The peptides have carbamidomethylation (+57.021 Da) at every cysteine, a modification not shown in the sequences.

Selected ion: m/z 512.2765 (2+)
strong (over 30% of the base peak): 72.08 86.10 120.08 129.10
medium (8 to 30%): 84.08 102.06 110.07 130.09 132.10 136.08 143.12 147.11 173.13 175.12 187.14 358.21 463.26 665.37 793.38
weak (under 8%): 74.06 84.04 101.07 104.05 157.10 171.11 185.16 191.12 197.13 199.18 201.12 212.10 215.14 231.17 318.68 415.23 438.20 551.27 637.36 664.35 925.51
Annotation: y1 +L at 132.10; y2 +V at 231.17; b2 +LG at 171.11; b7 at 793.38; a2 at 143.12; imm(V) at 72.08; imm(E-H2O) at 84.04; imm(L/I) at 86.10; imm(E) at 102.06; imm(H) at 110.07
Assignment: LGEHNIEVL, 0.80; else something unlisted, 0.20

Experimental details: Cleavage enzyme: trypsin.